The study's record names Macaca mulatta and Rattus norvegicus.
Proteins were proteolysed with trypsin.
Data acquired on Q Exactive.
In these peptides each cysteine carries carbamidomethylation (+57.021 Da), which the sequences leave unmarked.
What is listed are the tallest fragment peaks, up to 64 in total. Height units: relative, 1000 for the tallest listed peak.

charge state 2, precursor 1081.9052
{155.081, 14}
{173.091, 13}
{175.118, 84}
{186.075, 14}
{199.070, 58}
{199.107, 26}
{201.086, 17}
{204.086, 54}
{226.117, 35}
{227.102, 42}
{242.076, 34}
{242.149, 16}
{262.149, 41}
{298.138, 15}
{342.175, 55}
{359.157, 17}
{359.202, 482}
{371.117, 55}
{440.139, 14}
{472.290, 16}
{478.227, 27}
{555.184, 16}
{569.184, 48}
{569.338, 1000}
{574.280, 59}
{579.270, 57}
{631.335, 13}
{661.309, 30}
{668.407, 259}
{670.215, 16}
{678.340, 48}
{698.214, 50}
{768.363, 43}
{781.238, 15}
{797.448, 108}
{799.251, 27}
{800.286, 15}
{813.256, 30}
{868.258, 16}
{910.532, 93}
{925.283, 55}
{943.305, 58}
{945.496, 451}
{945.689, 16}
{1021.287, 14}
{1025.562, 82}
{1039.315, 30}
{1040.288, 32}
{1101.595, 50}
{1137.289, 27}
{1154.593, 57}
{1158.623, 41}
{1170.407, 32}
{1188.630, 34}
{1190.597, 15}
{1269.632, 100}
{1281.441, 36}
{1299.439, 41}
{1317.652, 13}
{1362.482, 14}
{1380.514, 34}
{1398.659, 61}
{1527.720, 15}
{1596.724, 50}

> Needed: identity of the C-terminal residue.
Arginine, i.e. R.

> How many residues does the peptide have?
It has 18 residues.

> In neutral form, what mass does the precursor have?
By the relation M = (m/z − 1.00728) × 2, M is 2161.796 Da.

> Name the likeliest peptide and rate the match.
1. GDS(ph)ES(ph)EEDEDLEVPIPSR | 99%

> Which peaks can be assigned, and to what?
175.118: y1
242.076: b3-H3PO4
262.149: y2
342.175: y3-NH3
359.202: y3
371.117: b4-H3PO4
472.290: y4
569.338: y5
668.407: y6
797.448: y7
910.532: y8
1025.562: y9
1040.288: b9-H3PO4
1154.593: y10
1269.632: y11
1398.659: y12
1527.720: y13
1596.724: y14-H3PO4

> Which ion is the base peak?
The ion y5 accounts for m/z 569.338: the last 5 residues (PIPSR), charge 1+.